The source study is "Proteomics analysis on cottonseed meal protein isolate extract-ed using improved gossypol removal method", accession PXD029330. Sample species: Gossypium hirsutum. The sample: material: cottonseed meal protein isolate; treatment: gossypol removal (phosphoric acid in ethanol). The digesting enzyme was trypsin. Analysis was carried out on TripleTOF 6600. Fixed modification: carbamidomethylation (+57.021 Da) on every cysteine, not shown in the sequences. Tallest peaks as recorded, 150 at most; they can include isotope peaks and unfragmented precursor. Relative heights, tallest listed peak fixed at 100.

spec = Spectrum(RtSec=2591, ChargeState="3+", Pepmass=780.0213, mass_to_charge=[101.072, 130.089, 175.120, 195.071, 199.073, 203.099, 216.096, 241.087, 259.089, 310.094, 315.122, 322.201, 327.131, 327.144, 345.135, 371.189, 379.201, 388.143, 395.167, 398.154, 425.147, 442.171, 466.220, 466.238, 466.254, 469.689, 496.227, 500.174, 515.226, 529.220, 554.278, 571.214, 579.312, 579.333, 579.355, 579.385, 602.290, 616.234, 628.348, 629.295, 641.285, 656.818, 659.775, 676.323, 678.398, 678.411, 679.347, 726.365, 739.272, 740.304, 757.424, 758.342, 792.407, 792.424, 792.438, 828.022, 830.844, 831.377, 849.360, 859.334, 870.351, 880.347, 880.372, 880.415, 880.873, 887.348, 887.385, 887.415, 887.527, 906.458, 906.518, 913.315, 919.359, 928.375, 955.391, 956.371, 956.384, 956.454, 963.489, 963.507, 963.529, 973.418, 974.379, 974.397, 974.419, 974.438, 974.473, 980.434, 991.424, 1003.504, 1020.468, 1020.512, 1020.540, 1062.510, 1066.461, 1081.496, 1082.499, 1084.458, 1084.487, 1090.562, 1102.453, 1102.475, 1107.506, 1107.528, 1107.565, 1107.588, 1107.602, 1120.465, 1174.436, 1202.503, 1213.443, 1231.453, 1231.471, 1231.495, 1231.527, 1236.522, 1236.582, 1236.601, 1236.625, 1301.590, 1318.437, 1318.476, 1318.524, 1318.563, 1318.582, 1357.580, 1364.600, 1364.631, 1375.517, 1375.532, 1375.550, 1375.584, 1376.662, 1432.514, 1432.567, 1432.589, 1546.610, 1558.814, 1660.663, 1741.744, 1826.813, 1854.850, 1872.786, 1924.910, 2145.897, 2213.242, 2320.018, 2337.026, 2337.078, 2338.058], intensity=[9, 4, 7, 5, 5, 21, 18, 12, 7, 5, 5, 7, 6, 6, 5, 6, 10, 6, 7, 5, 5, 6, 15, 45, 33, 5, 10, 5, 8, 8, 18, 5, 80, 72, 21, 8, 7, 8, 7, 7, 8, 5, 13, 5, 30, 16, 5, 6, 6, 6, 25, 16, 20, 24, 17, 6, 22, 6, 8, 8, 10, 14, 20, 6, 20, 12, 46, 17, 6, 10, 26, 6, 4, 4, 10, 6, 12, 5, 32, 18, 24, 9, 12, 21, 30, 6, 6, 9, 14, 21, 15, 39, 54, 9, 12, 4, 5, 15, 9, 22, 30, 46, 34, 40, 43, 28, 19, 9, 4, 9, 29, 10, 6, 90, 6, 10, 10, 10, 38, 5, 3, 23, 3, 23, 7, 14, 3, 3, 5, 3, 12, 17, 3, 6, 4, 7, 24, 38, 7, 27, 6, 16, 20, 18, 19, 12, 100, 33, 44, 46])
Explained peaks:
- b10, 1231.50
- y5, 579.33
- b7, 887.39
- b9, 1102.48
- parent, 2338.06
- y4, 466.24
- y11, 1107.57
- y10, 1020.51
- y6, 678.40
- b16-H2O, 1741.74
- b14, 1546.61
- b11, 1318.56
- b15^2, 830.84
- y10-NH3, 1003.50
- b8, 974.40
- b16^2 13C, 880.87
- b17, 1872.79
- b16^2, 880.37
- b20-H2O, 2145.90
- y9, 963.51
- y11^2, 554.28
- y7, 792.44
- b17-H2O, 1854.85
- b6, 758.34
- b9-H2O, 1084.46
- b12-H2O, 1357.58
- b11^2, 659.78
- b8-H2O, 956.38
- b12, 1375.55
- y12, 1236.60
- b7-NH3, 870.35
- b18^2, 980.43
- Q immonium, 101.07
- y1, 175.12
- b5, 629.30
- b15, 1660.66
- b13, 1432.59
- b20^2, 1082.50
Best candidate: [Dimethyl]-GEREEEESQESGGNNVLSGFR (fairly high)
Modified residues: dimethylation on the N-terminus
Calculated mass: 2337.0469 Da
Intensity explained: 37%
Backbone bonds with an ion: 15 of 20
Neutral mass: 2337.042 Da